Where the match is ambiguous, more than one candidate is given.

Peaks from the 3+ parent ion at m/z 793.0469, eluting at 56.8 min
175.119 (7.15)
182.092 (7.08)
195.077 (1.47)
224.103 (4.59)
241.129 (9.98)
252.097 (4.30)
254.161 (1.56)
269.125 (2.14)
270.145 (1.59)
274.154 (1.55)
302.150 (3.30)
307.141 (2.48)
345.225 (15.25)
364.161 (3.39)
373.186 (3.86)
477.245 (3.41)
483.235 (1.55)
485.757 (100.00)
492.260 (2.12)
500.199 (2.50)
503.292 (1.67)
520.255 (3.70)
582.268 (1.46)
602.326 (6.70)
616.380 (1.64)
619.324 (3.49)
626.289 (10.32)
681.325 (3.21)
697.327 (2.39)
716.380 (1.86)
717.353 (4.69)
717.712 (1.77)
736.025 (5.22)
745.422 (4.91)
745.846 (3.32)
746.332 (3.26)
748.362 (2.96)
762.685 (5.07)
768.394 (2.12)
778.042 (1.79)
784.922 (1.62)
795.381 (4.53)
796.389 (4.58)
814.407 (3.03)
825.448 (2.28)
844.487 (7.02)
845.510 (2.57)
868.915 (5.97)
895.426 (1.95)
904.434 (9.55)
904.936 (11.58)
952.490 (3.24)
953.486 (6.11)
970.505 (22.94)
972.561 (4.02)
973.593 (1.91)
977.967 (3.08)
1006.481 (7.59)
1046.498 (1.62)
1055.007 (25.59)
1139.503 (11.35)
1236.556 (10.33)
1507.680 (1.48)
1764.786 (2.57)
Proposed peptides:
#1 [Carbamidomethyl]-NPPGFAFVEFEDPRDAADAVR [likely, 65%]
Measured neutral mass: 2376.119 Da
Labelled peaks: 175.119 y1+, 345.225 y3+, 602.326 y6+, 717.353 y7+, 970.505 y9+, 485.757 y9++, 681.325 y12++, 745.846 y13++, 795.381 y14++, 868.915 y15++, 904.434 y16++, 977.967 y17++, 1006.481 y18++, 1055.007 y19++, 736.025 y20+++, 269.125 b2+, 952.490 y9-H2O+, 953.486 y9-NH3+, 477.245 y9-NH3++, 895.426 y16-H2O++, 1046.498 y19-NH3++, 252.097 b2-NH3+, 241.129 a2+, 254.161 PR internal, 302.150 PGF internal, 373.186 PGFA internal, 520.255 PGFAF internal, 619.324 PGFAFV internal, 626.289 PRDAAD internal, 904.936 y16++ M+1

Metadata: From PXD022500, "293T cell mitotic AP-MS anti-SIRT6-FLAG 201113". Source species: Homo sapiens. Sample conditions: strain: HEK293T; material: cells; treatment: paclitaxel (mitotic arrest); time: mitosis; medium: DMEM with 10% fetal bovine serum; extract: anti-FLAG immunoprecipitation, in-gel digest. Peptides were generated by digestion with trypsin. Data were collected with HCD fragmentation on Q Exactive HF.